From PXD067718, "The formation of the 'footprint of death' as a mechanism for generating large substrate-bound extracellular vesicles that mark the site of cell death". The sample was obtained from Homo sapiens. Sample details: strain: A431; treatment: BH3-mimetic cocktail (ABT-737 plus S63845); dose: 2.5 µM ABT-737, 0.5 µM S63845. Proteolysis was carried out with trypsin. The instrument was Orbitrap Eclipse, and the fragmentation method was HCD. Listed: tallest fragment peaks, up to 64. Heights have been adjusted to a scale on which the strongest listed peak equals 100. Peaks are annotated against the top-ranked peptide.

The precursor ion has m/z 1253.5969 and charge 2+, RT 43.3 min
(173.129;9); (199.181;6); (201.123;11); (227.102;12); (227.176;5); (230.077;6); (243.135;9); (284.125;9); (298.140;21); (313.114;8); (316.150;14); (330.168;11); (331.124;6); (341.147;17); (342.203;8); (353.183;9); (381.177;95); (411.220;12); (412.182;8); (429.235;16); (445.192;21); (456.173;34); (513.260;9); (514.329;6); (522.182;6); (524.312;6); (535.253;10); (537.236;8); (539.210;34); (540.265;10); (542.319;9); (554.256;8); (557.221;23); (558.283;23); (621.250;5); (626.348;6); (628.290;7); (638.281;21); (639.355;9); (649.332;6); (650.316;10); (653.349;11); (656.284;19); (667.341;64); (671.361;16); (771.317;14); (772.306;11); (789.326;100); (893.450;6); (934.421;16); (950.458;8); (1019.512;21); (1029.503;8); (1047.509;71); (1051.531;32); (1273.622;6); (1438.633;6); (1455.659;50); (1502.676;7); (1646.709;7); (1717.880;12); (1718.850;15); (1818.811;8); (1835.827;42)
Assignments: 199.181 [a2] | 227.176 [b2] | 284.125 [int. PGE] | 313.114 [int. NDT-H2O] | 316.150 [y3-H2O] | 330.168 [int. SLE] | 331.124 [int. NDT] | 341.147 [int. PEN] | 342.203 [b3] | 381.177 [int. EPPG] | 411.220 [b4-H2O] | 429.235 [b4] | 445.192 [int. DSLE] | 456.173 [int. PEND] | 524.312 [b5-H2O] | 535.253 [int. PPGEPG] | 542.319 [b5] | 554.256 [int. PGPSTN] | 557.221 [int. PENDT] | 653.349 [b6-H2O] | 656.284 [int. PENDTV] | 671.361 [b6] | 771.317 [y7-H2O] | 772.306 [y7-NH3] | 789.326 [y7] | 1051.531 [b10] | 1438.633 [y14-NH3] | 1455.659 [y14] | 1717.880 [b17] | 1818.811 [y18-NH3] | 1835.827 [y18]
Candidate: LLDSLEPPGEPGPSTNIPENDTVD (probable)
Modifications: none
Share of listed intensity explained: 58%
Bonds covered: 7 of 23
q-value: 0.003
Precursor neutral mass: 2505.179 Da
Stretches of unproven order: P7-E10, P11-I17, P18-D24